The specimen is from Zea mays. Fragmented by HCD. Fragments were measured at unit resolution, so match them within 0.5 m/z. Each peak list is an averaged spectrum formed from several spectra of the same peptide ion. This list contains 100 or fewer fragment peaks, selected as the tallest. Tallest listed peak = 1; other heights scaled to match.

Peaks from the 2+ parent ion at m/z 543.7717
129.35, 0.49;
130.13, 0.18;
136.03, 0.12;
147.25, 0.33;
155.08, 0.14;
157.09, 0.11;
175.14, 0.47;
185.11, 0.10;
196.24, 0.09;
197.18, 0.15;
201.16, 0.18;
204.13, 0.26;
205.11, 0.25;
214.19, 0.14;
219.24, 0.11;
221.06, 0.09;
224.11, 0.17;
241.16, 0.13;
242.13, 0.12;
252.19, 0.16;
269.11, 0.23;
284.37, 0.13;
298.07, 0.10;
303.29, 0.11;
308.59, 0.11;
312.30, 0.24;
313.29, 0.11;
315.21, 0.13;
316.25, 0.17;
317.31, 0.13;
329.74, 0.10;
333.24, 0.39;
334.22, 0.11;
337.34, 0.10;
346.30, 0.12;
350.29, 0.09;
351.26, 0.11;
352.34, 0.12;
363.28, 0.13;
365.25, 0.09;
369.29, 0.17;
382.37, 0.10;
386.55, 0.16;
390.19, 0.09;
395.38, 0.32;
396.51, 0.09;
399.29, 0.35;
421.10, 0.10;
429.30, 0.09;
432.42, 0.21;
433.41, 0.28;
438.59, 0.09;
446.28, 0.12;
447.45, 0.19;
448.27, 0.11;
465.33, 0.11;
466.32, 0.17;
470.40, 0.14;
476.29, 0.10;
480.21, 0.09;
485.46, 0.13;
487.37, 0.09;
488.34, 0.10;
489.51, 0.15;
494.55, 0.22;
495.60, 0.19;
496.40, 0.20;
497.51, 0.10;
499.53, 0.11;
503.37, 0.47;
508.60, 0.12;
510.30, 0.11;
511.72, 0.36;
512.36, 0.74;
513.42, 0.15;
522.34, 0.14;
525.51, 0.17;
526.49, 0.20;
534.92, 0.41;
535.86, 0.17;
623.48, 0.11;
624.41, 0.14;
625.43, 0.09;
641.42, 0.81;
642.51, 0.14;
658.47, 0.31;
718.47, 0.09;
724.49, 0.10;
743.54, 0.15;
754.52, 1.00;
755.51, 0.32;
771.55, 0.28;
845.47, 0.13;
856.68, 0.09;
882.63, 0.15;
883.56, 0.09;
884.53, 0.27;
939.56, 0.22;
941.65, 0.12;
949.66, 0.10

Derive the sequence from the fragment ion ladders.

The precursor m/z of 543.7717 at charge 2+ translates to a neutral mass of 1085.529 Da.

In the y series, reading runs from the C-terminus and begins at water plus a proton (19.018):
y1 175.14: +156.12 = R
y2 312.30: +137.16 = H
y3 399.29: +86.99 = S
y4 512.36: +113.07 = L/I
y5 641.42: +129.06 = E
y6 754.52: +113.10 = L/I
y7 882.63: +128.11 = K/Q
y8 939.56: +56.93 = G
Interval from the last y ion to the full peptide (MH+): 146.98 = a mass that would fit F, or M(+15.99)

b ions read from the N-terminal end; the starting point is a proton (1.007):
b2 205.11: +204.10 = possibly C + T, or F + G, or G + M(+15.99)
b3 333.24: +128.13 = K/Q
b4 446.28: +113.04 = L/I

From these steps alone: <gap 146.98>G(K/Q)LELSHR. L is written for L/I.

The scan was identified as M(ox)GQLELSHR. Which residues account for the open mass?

146.98: M(ox), 147.035 by calculation
Calculated mass 1085.529 Da; observed 1085.529 Da.

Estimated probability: 99%
Ions assigned: 175.14 is y1, 205.11 is b2, 312.30 is y2, 315.21 is b3-H2O, 316.25 is b3-NH3, 333.24 is b3, 399.29 is y3, 429.30 is b4-NH3, 446.28 is b4, 512.36 is y4, 513.42 is y4 13C, 534.92 is precursor-H2O++, 624.41 is y5-NH3, 641.42 is y5, 642.51 is y5 13C, 754.52 is y6, 755.51 is y6 13C, 882.63 is y7, 883.56 is y7 13C, 939.56 is y8